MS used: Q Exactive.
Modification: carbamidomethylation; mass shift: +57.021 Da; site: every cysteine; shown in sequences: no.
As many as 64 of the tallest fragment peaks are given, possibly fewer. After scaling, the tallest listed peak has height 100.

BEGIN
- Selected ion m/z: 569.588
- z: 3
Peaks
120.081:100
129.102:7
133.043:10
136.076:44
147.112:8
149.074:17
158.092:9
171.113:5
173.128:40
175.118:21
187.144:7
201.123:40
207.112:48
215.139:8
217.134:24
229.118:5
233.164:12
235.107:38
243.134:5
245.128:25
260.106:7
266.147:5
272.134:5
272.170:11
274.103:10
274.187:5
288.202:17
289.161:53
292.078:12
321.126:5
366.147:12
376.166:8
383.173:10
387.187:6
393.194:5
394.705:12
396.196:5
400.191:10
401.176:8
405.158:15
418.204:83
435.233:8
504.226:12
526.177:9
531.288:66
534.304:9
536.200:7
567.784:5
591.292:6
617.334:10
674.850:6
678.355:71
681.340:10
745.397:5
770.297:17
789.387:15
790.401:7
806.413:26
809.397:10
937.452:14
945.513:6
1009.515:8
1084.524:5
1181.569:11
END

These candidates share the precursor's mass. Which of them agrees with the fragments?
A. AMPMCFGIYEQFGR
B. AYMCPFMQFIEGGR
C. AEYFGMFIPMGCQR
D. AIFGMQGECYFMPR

Chosen: B (AYMCPFMQFIEGGR). Totals of matched b and y ions: 2 for A, 15 for B, 1 for C and 2 for D.

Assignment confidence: 99%
Assignments: 120.08 is immonium F, 133.04 is immonium C(cam), 136.08 is immonium Y, 158.09 is y1-NH3, 175.12 is y1, 207.11 is a2, 215.14 is internal-IE-CO, 217.13 is internal-PF-CO, 235.11 is b2, 243.13 is internal-IE, 245.13 is internal-PF, 260.11 is internal-MQ, 266.15 is y5^2, 272.13 is y3-NH3, 289.16 is y3, 292.08 is internal-MC, 366.15 is b3, 376.17 is internal-PFM, 394.71 is y7-H2O^2, 400.19 is y4-H2O, 401.18 is y4-NH3, 405.16 is internal-CPF, 418.20 is y4, 504.23 is internal-PFMQ, 526.18 is b4, 531.29 is y5, 536.20 is internal-MCPF, 591.29 is y10^2, 678.36 is y6, 770.30 is b6, 789.39 is y7-NH3, 790.40 is y7-NH3+i, 806.41 is y7, 937.45 is y8, 1084.52 is y9, 1181.57 is y10